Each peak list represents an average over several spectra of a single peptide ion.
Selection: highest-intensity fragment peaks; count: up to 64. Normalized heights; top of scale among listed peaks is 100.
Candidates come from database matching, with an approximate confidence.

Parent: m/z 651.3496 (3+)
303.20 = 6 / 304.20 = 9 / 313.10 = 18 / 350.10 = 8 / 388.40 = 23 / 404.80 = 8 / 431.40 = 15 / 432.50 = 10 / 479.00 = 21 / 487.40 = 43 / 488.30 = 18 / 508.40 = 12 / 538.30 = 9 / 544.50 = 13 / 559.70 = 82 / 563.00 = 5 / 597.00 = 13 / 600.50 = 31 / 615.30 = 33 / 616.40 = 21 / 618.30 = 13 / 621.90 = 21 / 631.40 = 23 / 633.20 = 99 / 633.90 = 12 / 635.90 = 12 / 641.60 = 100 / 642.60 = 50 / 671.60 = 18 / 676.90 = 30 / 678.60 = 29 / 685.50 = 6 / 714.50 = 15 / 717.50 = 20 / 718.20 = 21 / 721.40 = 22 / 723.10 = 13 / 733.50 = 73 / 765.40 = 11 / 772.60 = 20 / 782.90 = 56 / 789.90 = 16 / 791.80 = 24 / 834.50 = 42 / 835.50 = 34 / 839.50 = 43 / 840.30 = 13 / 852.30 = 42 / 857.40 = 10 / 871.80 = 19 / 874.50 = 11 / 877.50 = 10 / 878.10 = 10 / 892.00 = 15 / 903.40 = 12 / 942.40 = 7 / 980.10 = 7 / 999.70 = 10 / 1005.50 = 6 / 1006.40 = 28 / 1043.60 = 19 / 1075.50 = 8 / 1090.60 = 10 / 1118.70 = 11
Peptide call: AQAVSM(ox)LC(cam)QIYAIVIQK - 0.99
Modified residues: oxidation on M6 and carbamidomethylation on C8; Calculated monoisotopic mass: 1951.0271 Da; Backbone bonds with an ion: 10 of 16; Source protein: Midasin (mdn1, O94248); Stretches of unproven order: A1-L7
Peak labels:
ion	m/z
y3	388.40
y4	487.40
y5	600.50
y6	671.60
y7	834.50
y9	1075.50
y9++	538.30
y10++	618.30
b7	717.50
b8	877.50
b9	1005.50
b10	1118.70
b10++	559.70
b11++	641.60
b12++	676.90
b13++	733.50
b14++	782.90
b15++	839.50
b16++	903.40
y4 M+1	488.30

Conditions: Species sampled: Schizosaccharomyces pombe. Method used for fragmentation: CID. The fragment scans are low resolution (about ±0.5 m/z).